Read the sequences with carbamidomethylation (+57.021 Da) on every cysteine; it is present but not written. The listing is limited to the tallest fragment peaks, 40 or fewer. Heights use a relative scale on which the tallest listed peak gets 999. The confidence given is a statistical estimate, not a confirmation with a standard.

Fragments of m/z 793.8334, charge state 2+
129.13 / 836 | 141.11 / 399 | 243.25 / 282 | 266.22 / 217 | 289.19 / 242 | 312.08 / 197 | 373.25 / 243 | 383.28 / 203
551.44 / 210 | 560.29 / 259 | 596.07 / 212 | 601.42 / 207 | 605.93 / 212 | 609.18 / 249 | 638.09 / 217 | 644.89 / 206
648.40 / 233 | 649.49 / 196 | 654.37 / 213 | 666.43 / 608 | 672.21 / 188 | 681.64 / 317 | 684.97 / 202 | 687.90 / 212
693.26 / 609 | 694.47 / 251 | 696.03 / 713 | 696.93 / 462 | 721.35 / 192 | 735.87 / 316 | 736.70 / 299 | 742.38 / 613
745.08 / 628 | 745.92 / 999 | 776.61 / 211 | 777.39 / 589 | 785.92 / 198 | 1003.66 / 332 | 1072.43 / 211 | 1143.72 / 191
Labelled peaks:
* 289.19 = y2
* 243.25 = b2
* 1003.66 = b9
* 1072.43 = b10-H3PO4
* 1143.72 = b11-H3PO4
* 745.08 = p-H3PO4++
Peptide: KNAAVM(ox)DQES(ph)AGNR - fair, 65%; alternatively other - speculative, 35%
Neutral mass: 1585.652 Da

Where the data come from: Species sampled: Homo sapiens. Sample details: material: fresh frozen brain tissue; clinical group: normal brain. MS used: Orbitrap Fusion Lumos. Fragment tolerance: 0.5 m/z.